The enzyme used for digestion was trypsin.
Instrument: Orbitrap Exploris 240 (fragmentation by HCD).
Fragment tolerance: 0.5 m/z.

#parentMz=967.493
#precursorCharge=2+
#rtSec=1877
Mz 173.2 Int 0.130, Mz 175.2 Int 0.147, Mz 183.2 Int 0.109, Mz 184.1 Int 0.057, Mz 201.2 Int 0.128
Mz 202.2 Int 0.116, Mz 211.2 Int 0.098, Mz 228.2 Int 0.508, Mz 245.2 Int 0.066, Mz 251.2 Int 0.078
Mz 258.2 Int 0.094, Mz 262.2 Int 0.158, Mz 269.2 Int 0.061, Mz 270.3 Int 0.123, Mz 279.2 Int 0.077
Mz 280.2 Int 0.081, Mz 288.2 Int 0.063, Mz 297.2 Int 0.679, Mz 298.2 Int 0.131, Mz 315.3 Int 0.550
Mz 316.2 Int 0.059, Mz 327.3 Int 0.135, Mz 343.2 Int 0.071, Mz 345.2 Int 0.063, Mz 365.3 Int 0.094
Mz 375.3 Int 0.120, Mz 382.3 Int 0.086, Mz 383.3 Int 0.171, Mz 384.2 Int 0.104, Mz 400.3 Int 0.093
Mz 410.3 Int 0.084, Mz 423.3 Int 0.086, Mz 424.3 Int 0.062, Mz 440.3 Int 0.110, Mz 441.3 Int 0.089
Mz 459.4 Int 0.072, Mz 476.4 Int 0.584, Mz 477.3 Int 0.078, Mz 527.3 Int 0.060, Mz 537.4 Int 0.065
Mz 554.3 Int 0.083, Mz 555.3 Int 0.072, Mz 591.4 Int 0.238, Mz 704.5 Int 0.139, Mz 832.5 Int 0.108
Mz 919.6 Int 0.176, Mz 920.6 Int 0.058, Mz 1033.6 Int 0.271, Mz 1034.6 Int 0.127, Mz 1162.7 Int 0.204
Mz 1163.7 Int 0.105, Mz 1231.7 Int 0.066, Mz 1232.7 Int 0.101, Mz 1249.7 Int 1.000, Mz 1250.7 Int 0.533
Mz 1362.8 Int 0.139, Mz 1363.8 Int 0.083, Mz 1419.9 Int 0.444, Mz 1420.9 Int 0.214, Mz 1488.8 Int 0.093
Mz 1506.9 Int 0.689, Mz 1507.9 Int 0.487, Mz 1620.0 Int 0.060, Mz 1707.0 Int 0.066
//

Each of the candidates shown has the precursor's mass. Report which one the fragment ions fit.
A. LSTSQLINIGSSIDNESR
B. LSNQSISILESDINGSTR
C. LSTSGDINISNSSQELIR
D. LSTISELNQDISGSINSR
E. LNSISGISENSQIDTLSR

Best fit: E

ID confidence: 99%
Peak identities: 175.2 [y1], 211.2 [b2-17], 228.2 [b2], 245.2 [y2-17], 262.2 [y2], 297.2 [b3-18], 315.3 [b3], 375.3 [y3], 400.3 [a4], 410.3 [b4-18], 459.4 [y4-17], 476.4 [y4], 477.3 [y4 isotope], 554.3 [b6-18], 591.4 [y5], 704.5 [y6], 832.5 [y7], 919.6 [y8], 920.6 [y8 isotope], 1033.6 [y9], 1034.6 [y9 isotope], 1162.7 [y10], 1163.7 [y10 isotope], 1231.7 [y11-18], 1232.7 [y11-17], 1249.7 [y11], 1250.7 [y11 isotope], 1362.8 [y12], 1363.8 [y12 isotope], 1419.9 [y13], 1420.9 [y13 isotope], 1488.8 [y14-18], 1506.9 [y14], 1507.9 [y14 isotope], 1620.0 [y15], 1707.0 [y16]